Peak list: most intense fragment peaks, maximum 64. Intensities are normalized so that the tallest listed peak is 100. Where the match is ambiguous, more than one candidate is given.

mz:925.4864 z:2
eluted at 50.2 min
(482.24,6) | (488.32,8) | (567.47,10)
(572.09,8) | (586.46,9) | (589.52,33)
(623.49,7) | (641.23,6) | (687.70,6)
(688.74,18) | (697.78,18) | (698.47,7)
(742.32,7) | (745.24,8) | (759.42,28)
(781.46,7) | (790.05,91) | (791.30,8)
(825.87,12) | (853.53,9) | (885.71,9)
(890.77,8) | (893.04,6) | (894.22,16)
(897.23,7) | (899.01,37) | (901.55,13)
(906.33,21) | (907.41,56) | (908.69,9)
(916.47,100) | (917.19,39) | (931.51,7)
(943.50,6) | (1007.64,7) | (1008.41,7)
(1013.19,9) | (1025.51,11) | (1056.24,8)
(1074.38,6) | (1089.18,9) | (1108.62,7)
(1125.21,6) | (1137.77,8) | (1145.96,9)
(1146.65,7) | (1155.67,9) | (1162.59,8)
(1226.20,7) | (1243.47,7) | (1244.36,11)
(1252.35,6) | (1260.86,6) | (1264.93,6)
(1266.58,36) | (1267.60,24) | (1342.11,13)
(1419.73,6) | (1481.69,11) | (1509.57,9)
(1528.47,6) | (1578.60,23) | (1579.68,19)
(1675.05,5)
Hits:
1. QE[Methyl]PSQGTTTFAVTSILR [0.90]
Chemical formula: C80H132N22O28; Explained intensity: 53%; Backbone bonds with an ion: 12 of 16; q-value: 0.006; Source protein: Immunoglobulin heavy constant alpha 1 (IGHA1, P01876); Protein positions: 283-299; Neutral mass: 1848.958 Da; Stretches of unproven order: Q1-E2, S14-R17
Matched peaks:
488.32 y4+
589.52 y5+
759.42 y7+
906.33 y8+
1007.64 y9+
1108.62 y10+
1266.58 y12+
697.78 y13++
1481.69 y14+
1578.60 y15+
790.05 y15++
641.23 b6+
1162.59 b11+
1074.38 b10-NH3+
1243.47 b12-H2O+
1244.36 b12-NH3+
916.47 parent-H2O++
917.19 parent-NH3++
1267.60 y12+ M+1
1579.68 y15+ M+1

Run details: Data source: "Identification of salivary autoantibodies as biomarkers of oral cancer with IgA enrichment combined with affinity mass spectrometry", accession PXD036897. The origin of the sample is Homo sapiens. The study looks for salivary IgA autoantibodies that could serve as biomarkers of oral cavity squamous cell carcinoma. Pooled saliva IgA from healthy people, early-stage patients and late-stage patients was purified on peptide M beads and used to immunoprecipitate antigens from mixed OSCC cell-line lysates. Each pull-down was run on SDS-PAGE, and each lane was cut into 10 fractions for LC-MS/MS and spectral counting. Recorded for this sample: run type: fraction series; strain: OECM-1 and SCC4 cell lysate (mixed); material: antigens immunoprecipitated with salivary IgA; treatment: pull-down with pooled salivary IgA (peptide M beads); extract: SDS-PAGE in-gel tryptic digest; fraction: gel slice 09. Proteolysis was carried out with trypsin. Spectra from LTQ Orbitrap XL, fragmentation method CID. Expect fragment mass errors of up to 0.5 m/z.